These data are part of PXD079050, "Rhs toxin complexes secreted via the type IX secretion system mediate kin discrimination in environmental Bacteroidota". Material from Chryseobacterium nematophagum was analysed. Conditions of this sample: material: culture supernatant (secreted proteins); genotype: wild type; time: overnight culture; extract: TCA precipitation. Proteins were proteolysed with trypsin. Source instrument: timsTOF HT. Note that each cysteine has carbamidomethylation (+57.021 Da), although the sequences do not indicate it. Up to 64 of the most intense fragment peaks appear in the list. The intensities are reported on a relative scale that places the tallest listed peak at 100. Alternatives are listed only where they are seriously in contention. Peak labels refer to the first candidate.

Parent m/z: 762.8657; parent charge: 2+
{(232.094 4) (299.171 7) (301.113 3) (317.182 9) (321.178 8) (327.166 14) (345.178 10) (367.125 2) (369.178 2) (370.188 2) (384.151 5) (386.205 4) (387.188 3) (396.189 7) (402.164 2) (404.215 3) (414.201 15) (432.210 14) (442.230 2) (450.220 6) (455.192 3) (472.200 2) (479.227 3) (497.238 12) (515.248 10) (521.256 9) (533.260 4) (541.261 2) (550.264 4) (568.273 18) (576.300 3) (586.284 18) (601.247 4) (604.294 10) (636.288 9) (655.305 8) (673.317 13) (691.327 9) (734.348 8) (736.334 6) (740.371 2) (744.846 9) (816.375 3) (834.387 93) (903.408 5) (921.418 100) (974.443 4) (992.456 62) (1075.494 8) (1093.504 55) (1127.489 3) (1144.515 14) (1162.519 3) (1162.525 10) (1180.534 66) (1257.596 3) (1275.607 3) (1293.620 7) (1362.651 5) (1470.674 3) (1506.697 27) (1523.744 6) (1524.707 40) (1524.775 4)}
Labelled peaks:
y3: 321.178
y4: 450.220
y5: 521.256
y6: 636.288
y8: 834.387
y9: 921.418
y10: 992.456
y11: 1093.504
y12: 1180.534
y13: 1293.620
b3: 232.094
b4: 345.178
b5: 432.210
b6: 533.260
b7: 604.294
b8: 691.327
b12: 1075.494
y8-H2O: 816.375
y9-H2O: 903.408
y10-H2O: 974.443
y12-H2O: 1162.519
y13-H2O: 1275.607
y14-H2O: 1362.651
b4-H2O: 327.166
b5-H2O: 414.201
b6-H2O: 515.248
b7-H2O: 586.284
b8-H2O: 673.317
a4: 317.182
a5: 404.215
a7: 576.300
precursor: 1524.707
int PTDAES: 601.247
Putative peptide: SGSLSTASPTDAESSK (0.90)
Error: +14.2 ppm; Explained intensity: 77%; From protein: Serine endopeptidase (D1632_07805, A0A3M7LDB4); Residues: 30-45; Taxon: Chryseobacterium nematophagum; Residues whose order the peaks leave open: S1-S3, P9-T10, S14-K16